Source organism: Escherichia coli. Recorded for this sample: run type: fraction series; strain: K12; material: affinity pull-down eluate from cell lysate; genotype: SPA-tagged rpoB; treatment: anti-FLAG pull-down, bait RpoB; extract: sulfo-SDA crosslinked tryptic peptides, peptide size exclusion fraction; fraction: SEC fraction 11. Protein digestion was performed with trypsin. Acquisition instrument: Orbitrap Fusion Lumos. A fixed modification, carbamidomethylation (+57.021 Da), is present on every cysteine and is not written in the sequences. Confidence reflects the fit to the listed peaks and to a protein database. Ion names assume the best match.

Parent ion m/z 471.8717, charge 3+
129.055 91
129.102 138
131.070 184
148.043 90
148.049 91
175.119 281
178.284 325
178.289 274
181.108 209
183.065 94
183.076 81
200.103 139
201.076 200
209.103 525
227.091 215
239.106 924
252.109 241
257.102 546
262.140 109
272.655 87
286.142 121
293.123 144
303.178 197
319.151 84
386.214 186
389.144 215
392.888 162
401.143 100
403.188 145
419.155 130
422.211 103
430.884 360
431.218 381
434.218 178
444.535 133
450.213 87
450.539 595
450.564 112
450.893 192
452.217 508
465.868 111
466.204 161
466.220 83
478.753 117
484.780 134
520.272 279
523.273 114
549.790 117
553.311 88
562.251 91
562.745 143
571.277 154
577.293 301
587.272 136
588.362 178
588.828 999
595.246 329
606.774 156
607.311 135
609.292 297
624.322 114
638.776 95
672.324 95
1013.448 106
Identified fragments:
mz,ion
175.119,y1
303.178,y2
434.218,y3
571.277,y4
286.142,y4(2+)
672.324,y5
638.776,y10(2+)
209.103,b2
466.204,b4
595.246,b5
1013.448,y8-CH4SO
606.774,y10-CH4SO(2+)
319.151,b3-H2O
181.108,a2
450.539,parent-CH4SO(3+)
465.868,parent-H2O(3+)
ID: HAQEEM(+15.99)THMQR (99%)
Modified residues: oxidation on M6; Formula: C55H88N20O20S2; Monoisotopic mass: 1412.5925 Da; Precursor error: +0.5 ppm; Matched intensity: 25%; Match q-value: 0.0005; Source protein: Bacterial non-heme ferritin (ftnA, P0A9A0); Position in protein: 46-56; Protein's organism: Escherichia coli; Stretches of unproven order: Q3-E4